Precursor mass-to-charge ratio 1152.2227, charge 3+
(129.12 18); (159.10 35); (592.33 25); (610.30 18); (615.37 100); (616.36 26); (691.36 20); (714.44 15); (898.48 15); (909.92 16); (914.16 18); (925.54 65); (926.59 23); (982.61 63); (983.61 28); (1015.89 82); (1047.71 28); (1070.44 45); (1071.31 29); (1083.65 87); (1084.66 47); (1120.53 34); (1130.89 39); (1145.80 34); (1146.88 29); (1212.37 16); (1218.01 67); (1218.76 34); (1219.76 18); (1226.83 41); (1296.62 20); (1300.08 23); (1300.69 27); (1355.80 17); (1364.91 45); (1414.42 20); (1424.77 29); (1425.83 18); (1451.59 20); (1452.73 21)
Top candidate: SVGD[Dehydrated]GETVEFDVVEGEKGAEAANVTGPGGVPVQGSK - 0.10; else S[Dehydrated]VGDGETVEFDVVEGEKGAEAANVTGPGGVPVQGSK - 0.10; else SVGDGET[Dehydrated]VEFDVVEGEKGAEAANVTGPGGVPVQGSK - 0.05; else SVGDGE[Dehydrated]TVEFDVVEGEKGAEAANVTGPGGVPVQGSK - 0.05; else something unlisted - 0.70
The site of the modification is ambiguous.
What each peak is (best match): y6 615.37; y12 1083.65; y10 925.54; y11 982.61; y12 M+1 1084.66; y23(2+) 1070.44; y28(2+) 1364.91; y26(2+) 1226.83; a2 159.10; y11 M+1 983.61; y6 M+1 616.36; y27(2+) 1300.08; y10 M+1 926.59; y14 1296.62; y29(2+) 1414.42; y1-18 129.12; b7-18 610.30; y28-18(2+) 1355.80; y7 714.44

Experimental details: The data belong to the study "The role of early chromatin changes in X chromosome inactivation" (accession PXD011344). Taxon: Mus musculus. Recorded for this sample: strain: TX1072 female embryonic stem cell line or derived clone; material: embryonic stem cell nuclear extract; extract: anti-FLAG immunoprecipitation, on-bead digest. The protein sample was treated with trypsin for digestion. Precursors were fragmented using HCD; instrument: Orbitrap Fusion. Fragment masses are of low resolution, good to about 0.5 m/z.